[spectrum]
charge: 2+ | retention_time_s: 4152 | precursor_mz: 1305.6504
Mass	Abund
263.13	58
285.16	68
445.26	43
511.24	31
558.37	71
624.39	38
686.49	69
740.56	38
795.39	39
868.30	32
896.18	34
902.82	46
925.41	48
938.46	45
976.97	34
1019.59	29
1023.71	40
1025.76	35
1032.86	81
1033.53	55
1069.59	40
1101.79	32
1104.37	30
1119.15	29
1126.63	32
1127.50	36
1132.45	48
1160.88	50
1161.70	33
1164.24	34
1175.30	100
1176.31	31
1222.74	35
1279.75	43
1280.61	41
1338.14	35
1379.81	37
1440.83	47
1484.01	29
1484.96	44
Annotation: 263.13 is y2 +PF | 285.16 is b2 +FH | 511.24 is b4 +PE | 795.39 is b6 +HF | 1279.75 is b11 | 896.18 is b15++ | 1280.61 is b11 isotope
Sequences that fit: {"FHPEHFLDAQGHFVKPEAFLPF": 0.80}

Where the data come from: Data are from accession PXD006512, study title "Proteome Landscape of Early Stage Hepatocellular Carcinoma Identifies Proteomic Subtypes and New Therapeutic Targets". Sample organism: Homo sapiens. Proteomic profiling of tumor and paired non-tumor liver tissues from patients with early-stage hepatocellular carcinoma, used to define proteomic subtypes with different clinical outcomes and candidate therapeutic targets. Each sample was pre-fractionated and analysed label-free. Enzyme: trypsin. Peptides were fragmented with HCD and the spectra were recorded on Orbitrap Fusion. The fragment scans are low resolution (about ±0.5 m/z).